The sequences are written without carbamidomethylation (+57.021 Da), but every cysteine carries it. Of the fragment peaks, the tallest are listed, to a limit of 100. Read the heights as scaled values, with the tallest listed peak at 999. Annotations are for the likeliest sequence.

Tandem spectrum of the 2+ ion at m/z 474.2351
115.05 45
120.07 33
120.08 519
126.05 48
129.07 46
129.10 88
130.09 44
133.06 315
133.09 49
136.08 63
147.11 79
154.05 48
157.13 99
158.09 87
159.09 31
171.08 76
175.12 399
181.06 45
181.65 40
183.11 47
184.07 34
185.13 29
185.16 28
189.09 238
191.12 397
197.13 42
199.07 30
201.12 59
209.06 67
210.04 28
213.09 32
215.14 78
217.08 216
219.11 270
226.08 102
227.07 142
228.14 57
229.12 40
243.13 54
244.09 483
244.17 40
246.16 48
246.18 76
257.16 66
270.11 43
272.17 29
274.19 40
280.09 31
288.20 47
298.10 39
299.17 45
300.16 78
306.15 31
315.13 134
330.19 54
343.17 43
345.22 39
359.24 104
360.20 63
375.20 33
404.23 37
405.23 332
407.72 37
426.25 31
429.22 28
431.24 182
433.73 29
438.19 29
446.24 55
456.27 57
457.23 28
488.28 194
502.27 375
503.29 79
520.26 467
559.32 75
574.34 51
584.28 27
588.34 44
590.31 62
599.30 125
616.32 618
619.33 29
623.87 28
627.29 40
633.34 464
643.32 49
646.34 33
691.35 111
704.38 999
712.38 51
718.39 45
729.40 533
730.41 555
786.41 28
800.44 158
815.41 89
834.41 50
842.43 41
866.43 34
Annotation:
  175.12 y1
  274.19 y2
  405.23 y3
  520.26 y4
  633.34 y5
  704.38 y6
  244.09 b2
  315.13 b3
  158.09 y1-NH3
  257.16 y2-NH3
  616.32 y5-NH3
  815.41 y7-NH3
  407.72 y7-H2O++
  226.08 b2-H2O
  227.07 b2-NH3
  298.10 b3-NH3
  300.16 internal ALD
Interpretation: DQALDMVR
Confidence: firm, 99%
Modified residues: none | Monoisotopic mass: 946.4542 Da | Precursor error: +1.5 ppm | Explained intensity: 38% | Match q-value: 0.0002 | Precursor neutral mass: 946.456 Da | Order taken from the database: D1-Q2
Looks chimeric with: FALNAANAR (2+, m/z 474.26): b2 219.11, y2 246.16, y3 360.20, y4 431.24, b4 446.24, y5 502.27, y7 729.40, y8 800.44

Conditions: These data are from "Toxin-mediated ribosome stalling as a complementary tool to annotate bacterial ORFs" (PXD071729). Species: Mycobacterium tuberculosis H37Rv. Digestion: trypsin. MS/MS acquired on Orbitrap Eclipse.